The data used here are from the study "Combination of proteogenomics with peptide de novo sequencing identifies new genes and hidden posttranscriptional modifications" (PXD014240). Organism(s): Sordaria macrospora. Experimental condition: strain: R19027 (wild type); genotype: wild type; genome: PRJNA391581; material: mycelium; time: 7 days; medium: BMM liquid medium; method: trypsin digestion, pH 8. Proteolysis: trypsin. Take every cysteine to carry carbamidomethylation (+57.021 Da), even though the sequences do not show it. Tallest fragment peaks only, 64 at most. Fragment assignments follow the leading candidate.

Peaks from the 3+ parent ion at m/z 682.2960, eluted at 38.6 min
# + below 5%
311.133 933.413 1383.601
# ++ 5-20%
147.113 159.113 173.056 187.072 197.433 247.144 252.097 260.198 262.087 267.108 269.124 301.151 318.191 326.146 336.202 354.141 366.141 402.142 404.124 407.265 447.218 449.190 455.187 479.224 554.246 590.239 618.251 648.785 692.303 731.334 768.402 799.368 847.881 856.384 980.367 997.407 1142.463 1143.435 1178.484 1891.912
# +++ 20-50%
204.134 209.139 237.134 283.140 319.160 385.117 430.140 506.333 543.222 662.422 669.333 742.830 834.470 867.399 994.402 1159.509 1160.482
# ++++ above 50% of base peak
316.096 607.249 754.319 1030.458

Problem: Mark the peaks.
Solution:
* 147.113 = y1
* 173.056 = int(DG)
* 187.072 = b2
* 204.134 = y2
* 262.087 = int(M(ox)N)
* 267.108 = int(HE)
* 301.151 = y3-H2O
* 316.096 = b3-H2O
* 319.160 = y3
* 326.146 = int(TSH)
* 354.141 = int(SHE)
* 404.124 = int(CQD)
* 430.140 = b4-H2O
* 447.218 = y4
* 455.187 = int(TSHE)
* 543.222 = b5-H2O
* 607.249 = y5
* 648.785 = y10(2+)
* 692.303 = y11(2+)
* 742.830 = y12(2+)
* 754.319 = y6
* 799.368 = y13(2+)
* 847.881 = y14-NH3(2+)
* 856.384 = y14(2+)
* 867.399 = y7
* 997.407 = b9-H2O
* 1030.458 = y8
* 1159.509 = y9
* 1160.482 = b10-H2O
* 1178.484 = b10
* 1383.601 = y11

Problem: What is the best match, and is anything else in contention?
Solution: EGM(ox)NLTSHEYLFCQDGK 0.99

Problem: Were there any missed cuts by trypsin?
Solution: No, none.

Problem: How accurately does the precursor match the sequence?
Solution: Error -0.2 ppm vs. calculated m/z 682.2962.